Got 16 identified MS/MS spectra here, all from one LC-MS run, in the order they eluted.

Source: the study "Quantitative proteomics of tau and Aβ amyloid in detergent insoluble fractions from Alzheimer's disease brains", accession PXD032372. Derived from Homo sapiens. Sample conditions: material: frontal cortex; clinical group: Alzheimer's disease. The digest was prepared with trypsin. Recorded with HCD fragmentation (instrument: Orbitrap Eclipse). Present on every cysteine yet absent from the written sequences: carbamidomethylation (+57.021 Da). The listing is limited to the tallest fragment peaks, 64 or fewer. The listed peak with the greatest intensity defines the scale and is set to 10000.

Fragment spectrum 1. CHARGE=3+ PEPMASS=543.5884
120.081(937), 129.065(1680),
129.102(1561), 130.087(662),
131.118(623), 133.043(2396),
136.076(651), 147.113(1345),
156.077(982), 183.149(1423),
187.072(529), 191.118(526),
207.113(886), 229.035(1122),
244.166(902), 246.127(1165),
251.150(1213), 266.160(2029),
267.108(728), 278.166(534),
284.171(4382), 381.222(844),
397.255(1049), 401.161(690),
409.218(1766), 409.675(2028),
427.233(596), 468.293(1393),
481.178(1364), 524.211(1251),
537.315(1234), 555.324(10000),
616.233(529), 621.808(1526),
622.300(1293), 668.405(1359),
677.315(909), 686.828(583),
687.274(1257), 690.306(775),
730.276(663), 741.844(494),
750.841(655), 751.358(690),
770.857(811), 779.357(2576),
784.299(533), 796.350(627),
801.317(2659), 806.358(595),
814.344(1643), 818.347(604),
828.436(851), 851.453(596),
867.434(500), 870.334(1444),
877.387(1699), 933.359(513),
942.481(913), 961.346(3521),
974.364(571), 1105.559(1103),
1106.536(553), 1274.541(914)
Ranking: {"AGEEHYNCISALHK": "99%"}
Mods: only the fixed ones | Calculated mass: 1627.7413 Da | Error: +1.3 ppm | Backbone bonds with an ion: 12 of 13 | Neutral mass: 1627.743 Da
Assigned peaks: b2 = 129.07, y1-H2O = 129.10, y1-NH3 = 130.09, immonium C(cam) = 133.04, immonium Y = 136.08, y1 = 147.11, internal GE = 187.07, internal LH = 251.15, y2-H2O = 266.16, internal EH = 267.11, y5(2+) = 278.17, y2 = 284.17, y3 = 397.26, b7(2+) = 401.16, internal SALH = 409.22, y4 = 468.29, b8(2+) = 481.18, b5 = 524.21, y5-H2O = 537.32, y5 = 555.32, y10(2+) = 621.81, y6 = 668.41, y11-H2O(2+) = 677.32, b6 = 687.27, y12-H2O(2+) = 741.84, y12(2+) = 750.84, y13(2+) = 779.36, b7-NH3 = 784.30, b7 = 801.32, y7 = 828.44, y8 = 942.48, b8 = 961.35, y9 = 1105.56

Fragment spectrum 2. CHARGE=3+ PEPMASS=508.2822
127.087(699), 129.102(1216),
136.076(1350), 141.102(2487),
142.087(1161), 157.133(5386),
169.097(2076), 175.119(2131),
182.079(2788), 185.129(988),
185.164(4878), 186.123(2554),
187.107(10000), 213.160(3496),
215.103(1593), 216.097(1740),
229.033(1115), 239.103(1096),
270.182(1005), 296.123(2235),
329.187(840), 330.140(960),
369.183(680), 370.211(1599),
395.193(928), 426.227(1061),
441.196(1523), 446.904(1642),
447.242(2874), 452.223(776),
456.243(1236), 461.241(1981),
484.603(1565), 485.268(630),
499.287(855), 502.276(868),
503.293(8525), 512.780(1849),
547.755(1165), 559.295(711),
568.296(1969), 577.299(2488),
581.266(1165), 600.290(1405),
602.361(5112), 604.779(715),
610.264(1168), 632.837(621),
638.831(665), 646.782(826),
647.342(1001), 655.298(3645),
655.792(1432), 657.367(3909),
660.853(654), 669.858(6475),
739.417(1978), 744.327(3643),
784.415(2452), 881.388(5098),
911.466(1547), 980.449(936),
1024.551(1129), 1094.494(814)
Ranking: {"VSQALIRSFSSTAR": "90%"}
Mods: none | Calculated mass: 1521.8263 Da | Error: -1.0 ppm | Backbone bonds with an ion: 4 of 13 | Neutral mass: 1521.825 Da
Assigned peaks: b2-H2O = 169.10, y1 = 175.12, b2 = 187.11, b5 = 499.29, parent-H2O(3+) = 502.28, y9(2+) = 512.78, y8 = 911.47, y9 = 1024.55
Looks chimeric with: DVTNNVHYENYR [z=3] - b2 = 215.10, y3 = 452.22, y4 = 581.27, y5 = 744.33, y6 = 881.39, y8 = 1094.49

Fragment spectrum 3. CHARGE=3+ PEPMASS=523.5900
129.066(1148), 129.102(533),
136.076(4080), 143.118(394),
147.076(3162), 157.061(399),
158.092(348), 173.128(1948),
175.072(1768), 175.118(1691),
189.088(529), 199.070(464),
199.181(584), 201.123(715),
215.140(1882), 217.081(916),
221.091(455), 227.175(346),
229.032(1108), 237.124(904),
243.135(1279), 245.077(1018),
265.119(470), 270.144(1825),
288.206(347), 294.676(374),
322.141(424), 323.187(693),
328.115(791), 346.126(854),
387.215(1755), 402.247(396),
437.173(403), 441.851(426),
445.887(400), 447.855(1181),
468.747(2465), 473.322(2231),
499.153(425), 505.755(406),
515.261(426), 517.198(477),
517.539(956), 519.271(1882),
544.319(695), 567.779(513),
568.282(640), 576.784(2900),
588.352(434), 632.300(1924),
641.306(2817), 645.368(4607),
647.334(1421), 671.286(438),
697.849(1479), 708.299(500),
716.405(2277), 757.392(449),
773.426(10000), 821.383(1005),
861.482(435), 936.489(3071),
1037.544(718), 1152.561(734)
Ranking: {"SSLEDTYGAGDGLKR": "99%"}
Mods: none | Calculated mass: 1567.7478 Da | Error: +0.2 ppm | Backbone bonds with an ion: 11 of 14 | Neutral mass: 1567.748 Da
Assigned peaks: internal GA = 129.07, immonium Y = 136.08, a2 = 147.08, b2-H2O = 157.06, y1-NH3 = 158.09, internal SL-CO = 173.13, b2 = 175.07, y1 = 175.12, internal DT-CO = 189.09, internal DT-H2O = 199.07, internal SL = 201.12, internal LE-CO = 215.14, internal DT = 217.08, internal YG = 221.09, internal TY-CO = 237.12, internal LE = 243.14, internal ED = 245.08, internal TY = 265.12, b3-H2O = 270.14, y5(2+) = 294.68, internal TYG = 322.14, y6(2+) = 323.19, internal EDT-H2O = 328.12, internal EDT = 346.13, y8(2+) = 387.22, y9(2+) = 468.75, y4 = 473.32, y10(2+) = 519.27, y11-H2O(2+) = 567.78, y11-H2O(2+) 13C = 568.28, y11(2+) = 576.78, y5 = 588.35, y12-H2O(2+) = 632.30, y12(2+) = 641.31, y6 = 645.37, y13(2+) = 697.85, y7 = 716.41, y8 = 773.43, y9 = 936.49, y10 = 1037.54, y11 = 1152.56

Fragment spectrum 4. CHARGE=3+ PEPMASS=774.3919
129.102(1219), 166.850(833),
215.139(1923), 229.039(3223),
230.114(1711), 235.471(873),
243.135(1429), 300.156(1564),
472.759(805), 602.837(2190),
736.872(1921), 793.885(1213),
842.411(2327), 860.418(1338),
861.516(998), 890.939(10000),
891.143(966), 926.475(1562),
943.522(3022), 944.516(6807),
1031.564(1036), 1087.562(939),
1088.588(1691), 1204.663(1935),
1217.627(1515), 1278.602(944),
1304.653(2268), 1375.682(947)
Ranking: {"LADVAAPPGGPPPPHSPYSGPPSR": "90%"}
Mods: none | Calculated mass: 2320.1600 Da | Error: -2.7 ppm | Backbone bonds with an ion: 9 of 23 | Neutral mass: 2320.154 Da
Assigned peaks: b3 = 300.16, y14(2+) = 736.87, y16(2+) = 793.89, y17(2+) = 842.41, y8 = 860.42, y18(2+) = 890.94, y19(2+) = 926.48, y12 = 1278.60, y13 = 1375.68

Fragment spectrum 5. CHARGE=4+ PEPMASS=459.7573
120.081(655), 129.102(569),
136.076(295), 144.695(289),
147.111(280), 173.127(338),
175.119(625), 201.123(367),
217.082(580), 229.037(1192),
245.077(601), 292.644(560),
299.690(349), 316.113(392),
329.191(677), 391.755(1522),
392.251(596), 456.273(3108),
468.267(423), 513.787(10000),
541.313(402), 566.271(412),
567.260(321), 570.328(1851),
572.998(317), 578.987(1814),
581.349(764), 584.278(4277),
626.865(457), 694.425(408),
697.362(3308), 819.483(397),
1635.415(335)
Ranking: {"FADIHIIGDINIRPNK": "90%"}
Mods: none | Calculated mass: 1835.0054 Da | Error: -2.9 ppm | Backbone bonds with an ion: 4 of 15 | Neutral mass: 1835.000 Da
Assigned peaks: immonium F = 120.08, y1-H2O = 129.10, y1 = 147.11, b5(2+) = 292.64, y9(2+) = 513.79, b5-H2O = 566.27, y10(2+) = 570.33, b5 = 584.28, y11(2+) = 626.87, b6 = 697.36

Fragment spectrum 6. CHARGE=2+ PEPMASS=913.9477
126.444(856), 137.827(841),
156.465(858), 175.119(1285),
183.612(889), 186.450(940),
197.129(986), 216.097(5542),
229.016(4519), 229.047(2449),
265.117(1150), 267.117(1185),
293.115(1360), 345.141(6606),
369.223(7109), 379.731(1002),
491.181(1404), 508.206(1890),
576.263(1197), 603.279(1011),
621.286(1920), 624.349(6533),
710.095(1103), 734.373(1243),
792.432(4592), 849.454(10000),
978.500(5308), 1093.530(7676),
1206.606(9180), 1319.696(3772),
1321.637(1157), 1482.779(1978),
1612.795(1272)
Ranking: {"SQEYLLDEGPAPGTPPR": "99%"}
Mods: none | Calculated mass: 1825.8846 Da | Error: -2.1 ppm | Backbone bonds with an ion: 11 of 16 | Neutral mass: 1825.881 Da
Assigned peaks: y1 = 175.12, b2 = 216.10, internal EY-CO = 265.12, internal EY = 293.12, b3 = 345.14, y3 = 369.22, b4-NH3 = 491.18, b4 = 508.21, b5-H2O = 603.28, b5 = 621.29, y6 = 624.35, b6 = 734.37, y8 = 792.43, y9 = 849.45, y10 = 978.50, y11 = 1093.53, y12 = 1206.61, y13 = 1319.70, y14 = 1482.78

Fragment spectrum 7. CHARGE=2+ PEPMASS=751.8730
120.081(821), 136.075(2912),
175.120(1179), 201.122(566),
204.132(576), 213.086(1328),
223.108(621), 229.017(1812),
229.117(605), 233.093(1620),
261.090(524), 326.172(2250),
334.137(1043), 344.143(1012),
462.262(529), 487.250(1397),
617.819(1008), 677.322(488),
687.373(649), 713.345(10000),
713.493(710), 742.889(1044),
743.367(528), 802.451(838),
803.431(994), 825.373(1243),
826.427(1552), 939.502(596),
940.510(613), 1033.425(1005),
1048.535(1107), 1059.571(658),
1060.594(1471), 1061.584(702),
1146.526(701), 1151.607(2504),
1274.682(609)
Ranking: {"YSTPDLIPEGPEGK": "90%"}
Mods: none | Calculated mass: 1501.7300 Da | Error: +0.9 ppm | Backbone bonds with an ion: 6 of 13 | Neutral mass: 1501.731 Da
Assigned peaks: immonium Y = 136.08, internal DL-CO = 201.12, y2 = 204.13, internal PD = 213.09, a2 = 223.11, internal DL = 229.12, b2-H2O = 233.09, internal PDL = 326.17, b3-H2O = 334.14, y5 = 487.25, y12-H2O(2+) = 617.82, b6 = 677.32, y7 = 713.35, parent-NH3(2+) = 743.37, y8 = 826.43, y9 = 939.50, y9 13C = 940.51, y11 = 1151.61

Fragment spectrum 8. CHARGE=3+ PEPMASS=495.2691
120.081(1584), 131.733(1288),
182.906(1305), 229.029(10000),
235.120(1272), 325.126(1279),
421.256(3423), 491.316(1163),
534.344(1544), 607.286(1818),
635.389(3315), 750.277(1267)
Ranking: {"ASPHDVLETIFVR": "90%"}
Mods: none | Calculated mass: 1482.7831 Da | Error: +1.6 ppm | Backbone bonds with an ion: 4 of 12 | Neutral mass: 1482.785 Da
Assigned peaks: immonium F = 120.08, y3 = 421.26, y4 = 534.34, b6 = 607.29, y5 = 635.39

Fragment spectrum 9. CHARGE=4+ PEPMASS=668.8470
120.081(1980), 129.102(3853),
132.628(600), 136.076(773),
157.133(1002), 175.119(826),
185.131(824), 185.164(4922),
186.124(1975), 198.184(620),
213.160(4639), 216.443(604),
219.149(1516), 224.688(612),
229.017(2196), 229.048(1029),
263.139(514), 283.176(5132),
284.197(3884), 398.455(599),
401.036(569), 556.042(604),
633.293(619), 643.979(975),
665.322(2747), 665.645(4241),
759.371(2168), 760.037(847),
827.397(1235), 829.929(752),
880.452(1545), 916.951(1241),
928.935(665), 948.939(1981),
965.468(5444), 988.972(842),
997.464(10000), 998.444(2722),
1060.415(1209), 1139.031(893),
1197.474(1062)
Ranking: {"VLALPGKPPFLTQLHSCFQTM[Oxidation]DR": "90%"}
Mods: oxidation on M21 | Calculated mass: 2671.3614 Da | Error: -1.0 ppm | Backbone bonds with an ion: 8 of 22 | Neutral mass: 2671.359 Da
Assigned peaks: immonium F = 120.08, y1 = 175.12, a2 = 185.16, internal GK = 186.12, b2 = 213.16, internal PGK = 283.18, b3 = 284.20, y16(3+) = 665.32, y19(3+) = 759.37, y15(2+) = 948.94, y16-CH4SO(2+) = 965.47, y16(2+) = 997.46, y8 = 1060.42, y9 = 1197.47

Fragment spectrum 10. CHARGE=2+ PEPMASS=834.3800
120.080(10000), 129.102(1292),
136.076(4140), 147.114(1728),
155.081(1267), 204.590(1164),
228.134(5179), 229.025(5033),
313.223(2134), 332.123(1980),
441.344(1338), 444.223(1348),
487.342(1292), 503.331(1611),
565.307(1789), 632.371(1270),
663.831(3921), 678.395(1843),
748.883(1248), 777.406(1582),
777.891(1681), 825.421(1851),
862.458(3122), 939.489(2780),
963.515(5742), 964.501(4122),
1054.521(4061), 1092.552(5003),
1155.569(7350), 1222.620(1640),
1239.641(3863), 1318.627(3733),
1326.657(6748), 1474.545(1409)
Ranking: {"DSFYTDSSSILNYR": "90%"}
Mods: none | Calculated mass: 1666.7475 Da | Error: -1.2 ppm | Backbone bonds with an ion: 6 of 13 | Neutral mass: 1666.745 Da
Assigned peaks: immonium F = 120.08, immonium Y = 136.08, b3-H2O = 332.12, y4 = 565.31, y5 = 678.40, y8 = 939.49, y9 = 1054.52, y10 = 1155.57, y11 = 1318.63

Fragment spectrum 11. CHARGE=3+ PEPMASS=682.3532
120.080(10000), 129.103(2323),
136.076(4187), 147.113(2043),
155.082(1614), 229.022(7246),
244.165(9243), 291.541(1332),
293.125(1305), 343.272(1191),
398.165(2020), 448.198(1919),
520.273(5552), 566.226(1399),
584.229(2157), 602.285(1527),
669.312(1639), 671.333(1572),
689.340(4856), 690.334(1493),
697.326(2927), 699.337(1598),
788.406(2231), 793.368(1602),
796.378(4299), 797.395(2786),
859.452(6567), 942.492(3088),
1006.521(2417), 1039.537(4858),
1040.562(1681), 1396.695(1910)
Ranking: {"FHYLQVAFPGAGDADLVPK": "90%"}
Mods: none | Calculated mass: 2044.0418 Da | Error: -2.0 ppm | Backbone bonds with an ion: 8 of 18 | Neutral mass: 2044.038 Da
Assigned peaks: immonium F = 120.08, y1-H2O = 129.10, immonium Y = 136.08, y1 = 147.11, internal PG = 155.08, y2 = 244.17, internal PGAGD = 398.17, b3 = 448.20, y11(2+) = 520.27, b5-H2O = 671.33, b5 = 689.34, b6 = 788.41, y8-NH3 = 797.40, b7 = 859.45, y10 = 942.49, b8 = 1006.52, y11 = 1039.54

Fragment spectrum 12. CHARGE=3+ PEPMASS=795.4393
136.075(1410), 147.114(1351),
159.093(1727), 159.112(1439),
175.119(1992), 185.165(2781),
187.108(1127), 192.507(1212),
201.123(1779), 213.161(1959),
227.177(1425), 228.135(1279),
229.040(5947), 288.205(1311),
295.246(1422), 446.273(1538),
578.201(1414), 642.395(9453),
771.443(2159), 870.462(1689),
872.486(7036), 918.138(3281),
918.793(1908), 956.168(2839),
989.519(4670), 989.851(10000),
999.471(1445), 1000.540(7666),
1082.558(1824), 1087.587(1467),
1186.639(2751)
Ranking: {"VSSIAVQTVAEISVQTEPVGTIR": "90%"}
Mods: none | Calculated mass: 2383.2959 Da | Error: +0.1 ppm | Backbone bonds with an ion: 9 of 22 | Neutral mass: 2383.296 Da
Assigned peaks: a2 = 159.11, y1 = 175.12, b2 = 187.11, internal SI = 201.12, internal VQ = 228.14, y2 = 288.21, y4 = 446.27, y6 = 642.40, y7 = 771.44, y8 = 872.49, y9 = 1000.54, y11 = 1186.64

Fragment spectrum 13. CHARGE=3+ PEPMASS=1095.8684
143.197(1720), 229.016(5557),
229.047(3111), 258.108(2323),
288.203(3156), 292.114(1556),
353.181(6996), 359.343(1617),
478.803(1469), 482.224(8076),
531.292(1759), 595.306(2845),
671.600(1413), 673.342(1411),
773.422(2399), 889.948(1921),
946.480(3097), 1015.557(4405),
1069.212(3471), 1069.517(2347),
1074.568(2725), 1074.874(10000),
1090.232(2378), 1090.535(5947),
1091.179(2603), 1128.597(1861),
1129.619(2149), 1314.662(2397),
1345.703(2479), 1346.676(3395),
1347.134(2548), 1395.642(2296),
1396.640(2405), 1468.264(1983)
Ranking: {"[Gln->pyro-Glu]-QLQELEDKQNADISAM[Oxidation]QDTINKLENELR": "90%"}
Mods: cyclisation to pyroglutamate on the N-terminus and oxidation on M16 | Calculated mass: 3284.5831 Da | Error: +0.1 ppm | Backbone bonds with an ion: 8 of 27 | Neutral mass: 3284.583 Da
Assigned peaks: y2 = 288.20, b3 = 353.18, b4 = 482.22, y4 = 531.29, b5 = 595.31, y6 = 773.42, y8 = 1015.56, b12 = 1395.64, b12 13C = 1396.64

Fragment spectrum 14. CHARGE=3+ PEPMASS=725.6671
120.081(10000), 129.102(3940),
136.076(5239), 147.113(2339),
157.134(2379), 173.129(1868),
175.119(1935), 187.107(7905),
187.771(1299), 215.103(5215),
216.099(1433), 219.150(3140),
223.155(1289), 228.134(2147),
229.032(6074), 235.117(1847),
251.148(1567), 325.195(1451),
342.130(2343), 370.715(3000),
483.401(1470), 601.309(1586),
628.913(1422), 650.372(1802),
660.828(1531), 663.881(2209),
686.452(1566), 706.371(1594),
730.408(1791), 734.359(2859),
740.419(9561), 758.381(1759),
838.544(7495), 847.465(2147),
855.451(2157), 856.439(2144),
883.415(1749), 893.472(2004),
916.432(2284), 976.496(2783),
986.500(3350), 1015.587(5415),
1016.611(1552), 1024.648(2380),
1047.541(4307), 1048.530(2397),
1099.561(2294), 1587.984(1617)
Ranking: {"DVEPEDPM[Oxidation]FLMDPFAIHR": "85%", "none of these": "15%"}
Mods: oxidation on M8 | Calculated mass: 2173.9813 Da | Error: -0.8 ppm | Backbone bonds with an ion: 7 of 17 | Neutral mass: 2173.979 Da
Assigned peaks: immonium F = 120.08, y1 = 175.12, a2 = 187.11, b2 = 215.10, internal PED = 342.13, y6(2+) = 370.72, y6 = 740.42, y7 = 855.45, y15(2+) = 916.43, y8 = 986.50, y9 = 1099.56
Looks chimeric with: KFESEILEAISQNSVVIIR [z=3] - y6 = 686.45, b8 = 976.50, y9 = 1015.59, b9 = 1047.54

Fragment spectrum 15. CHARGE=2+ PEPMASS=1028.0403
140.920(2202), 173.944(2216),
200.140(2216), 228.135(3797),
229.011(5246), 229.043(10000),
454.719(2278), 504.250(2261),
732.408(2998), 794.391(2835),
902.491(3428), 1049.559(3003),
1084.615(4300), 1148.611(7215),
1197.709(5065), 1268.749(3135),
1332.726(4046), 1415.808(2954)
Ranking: {"NLNSFFAIVM[Oxidation]GLSNVAVSR": "90%"}
Mods: oxidation on M10 | Calculated mass: 2054.0619 Da | Error: +2.0 ppm | Backbone bonds with an ion: 7 of 18 | Neutral mass: 2054.066 Da
Assigned peaks: a2 = 200.14, b2 = 228.14, y7 = 732.41, b7 = 794.39, y9 = 902.49, y10 = 1049.56, y11-CH4SO = 1084.62, y11 = 1148.61, y12-CH4SO = 1197.71, y13 = 1332.73, y14-CH4SO = 1415.81

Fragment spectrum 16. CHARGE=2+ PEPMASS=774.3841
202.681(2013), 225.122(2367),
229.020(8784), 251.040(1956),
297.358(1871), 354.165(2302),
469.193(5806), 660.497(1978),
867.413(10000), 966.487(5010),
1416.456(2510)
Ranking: {"[Gln->pyro-Glu]-QLEDLVEELSFSR": "90%"}
Mods: cyclisation to pyroglutamate on the N-terminus | Calculated mass: 1546.7515 Da | Error: +1.4 ppm | Backbone bonds with an ion: 5 of 12 | Neutral mass: 1546.754 Da
Assigned peaks: b2 = 225.12, b3 = 354.17, b4 = 469.19, y7 = 867.41, y8 = 966.49